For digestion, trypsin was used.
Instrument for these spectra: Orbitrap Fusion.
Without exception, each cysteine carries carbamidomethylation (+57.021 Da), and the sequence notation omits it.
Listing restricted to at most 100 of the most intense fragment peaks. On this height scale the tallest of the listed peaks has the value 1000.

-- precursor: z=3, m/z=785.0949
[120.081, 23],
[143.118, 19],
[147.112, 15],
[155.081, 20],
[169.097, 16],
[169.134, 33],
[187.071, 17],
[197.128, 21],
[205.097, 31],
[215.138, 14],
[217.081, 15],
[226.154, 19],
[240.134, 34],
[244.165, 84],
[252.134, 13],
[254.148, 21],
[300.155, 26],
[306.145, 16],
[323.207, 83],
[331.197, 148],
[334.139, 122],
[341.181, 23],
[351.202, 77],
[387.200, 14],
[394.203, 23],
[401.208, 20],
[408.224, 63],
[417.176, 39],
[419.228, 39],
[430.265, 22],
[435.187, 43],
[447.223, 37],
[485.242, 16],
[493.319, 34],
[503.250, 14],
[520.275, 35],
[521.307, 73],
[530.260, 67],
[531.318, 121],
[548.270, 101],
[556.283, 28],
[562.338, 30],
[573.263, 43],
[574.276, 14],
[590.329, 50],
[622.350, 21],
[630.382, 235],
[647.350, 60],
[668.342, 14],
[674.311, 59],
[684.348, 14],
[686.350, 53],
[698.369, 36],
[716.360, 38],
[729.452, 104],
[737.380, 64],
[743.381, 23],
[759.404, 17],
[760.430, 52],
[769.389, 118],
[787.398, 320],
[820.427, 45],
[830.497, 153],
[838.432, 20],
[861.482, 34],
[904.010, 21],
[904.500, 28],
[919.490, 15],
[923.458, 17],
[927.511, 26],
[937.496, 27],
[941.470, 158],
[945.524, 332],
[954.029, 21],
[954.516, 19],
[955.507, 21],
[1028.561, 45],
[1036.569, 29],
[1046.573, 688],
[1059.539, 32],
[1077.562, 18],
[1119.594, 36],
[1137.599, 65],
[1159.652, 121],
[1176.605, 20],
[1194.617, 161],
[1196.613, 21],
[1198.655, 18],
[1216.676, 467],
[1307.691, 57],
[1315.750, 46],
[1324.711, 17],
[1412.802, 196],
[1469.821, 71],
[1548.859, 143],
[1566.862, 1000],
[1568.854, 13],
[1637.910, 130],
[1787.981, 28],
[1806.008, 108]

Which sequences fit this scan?
FGEITPAAPGPVGITDTVVTVSPK
Conf.: 99%

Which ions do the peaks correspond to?
120.081 immonium F, 147.112 y1, 155.081 internal-PG, 169.097 internal-PA, 169.134 internal-PV-CO, 187.071 internal-GE, 197.128 internal-PV, 205.097 b2, 215.138 internal-IT, 217.081 internal-TD, 226.154 y2-H2O, 240.134 internal-PAA, 244.165 y2, 252.134 internal-PGP, 254.148 internal-GPV, 300.155 internal-GEI, 306.145 a3, 331.197 y3, 334.139 b3, 341.181 internal-TPAA, 351.202 internal-PGPV, 408.224 internal-PGPVG, 419.228 a4, 430.265 y4, 447.223 b4, 520.275 a5, 521.307 internal-PGPVGI, 530.260 b5-H2O, 531.318 y5, 548.270 b5, 630.382 y6, 716.360 b7, 729.452 y7, 759.404 a8, 769.389 b8-H2O, 787.398 b8, 830.497 y8, 923.458 b10-H2O, 927.511 y9-H2O, 941.470 b10, 945.524 y9, 954.029 y20²⁺, 1028.561 y10-H2O, 1046.573 y10, 1119.594 b12-H2O, 1137.599 b12, 1159.652 y11, 1176.605 b13-H2O, 1194.617 b13, 1198.655 y12-H2O, 1216.676 y12, 1307.691 b14, 1315.750 y13, 1412.802 y14, 1469.821 y15, 1548.859 y16-H2O, 1566.862 y16, 1637.910 y17, 1787.981 y19-H2O, 1806.008 y19

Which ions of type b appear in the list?
b2, b3, b4, b5, b7, b8, b10, b12, b13 and b14.